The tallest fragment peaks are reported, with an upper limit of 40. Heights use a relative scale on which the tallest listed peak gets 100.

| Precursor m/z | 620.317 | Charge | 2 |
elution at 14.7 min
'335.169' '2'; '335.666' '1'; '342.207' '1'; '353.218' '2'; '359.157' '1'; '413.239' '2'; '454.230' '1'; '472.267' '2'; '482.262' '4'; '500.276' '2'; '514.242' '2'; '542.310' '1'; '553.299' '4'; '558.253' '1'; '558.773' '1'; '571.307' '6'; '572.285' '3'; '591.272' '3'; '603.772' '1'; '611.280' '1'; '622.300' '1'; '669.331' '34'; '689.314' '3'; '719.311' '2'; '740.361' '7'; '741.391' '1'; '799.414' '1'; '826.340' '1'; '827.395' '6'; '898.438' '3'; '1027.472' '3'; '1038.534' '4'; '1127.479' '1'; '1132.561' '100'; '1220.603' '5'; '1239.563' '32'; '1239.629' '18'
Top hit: LVEASAPPGQDR, almost certain
PTMs: none; Chemical formula: C52H86N16O19; Theoretical neutral mass: 1238.6255 Da; Share of listed intensity explained: 37%; Protein match: Ectonucleoside triphosphate diphosphohydrolase 8 (ENTPD8, A0JND9); Species: Bos taurus; Precursor neutral mass: 1238.619 Da; Order not fixed by the main ion series: L1-V2, P8-R12
Peak assignments: y6(2+) 335.17, b3 342.21, internal-EASA 359.16, b4 413.24, b5-H2O 482.26, b5 500.28, y10(2+) 514.24, b6-H2O 553.30, b6 571.31, y5 572.29, y6 669.33, y7 740.36, y8 827.40, y9 898.44, y10 1027.47, precursor 1239.63

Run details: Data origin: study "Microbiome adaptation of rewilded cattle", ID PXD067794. The sample under study is from Bos taurus. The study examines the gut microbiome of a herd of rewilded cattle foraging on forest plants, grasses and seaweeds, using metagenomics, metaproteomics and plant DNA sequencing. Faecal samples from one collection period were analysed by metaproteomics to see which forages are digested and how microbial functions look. The sample: material: feces; setting: rewilded free-ranging herd, forest and coastal foraging; extract: microbial cell protein, in-gel tryptic digest. enzyme=trypsin. The spectra were recorded on timsTOF Pro.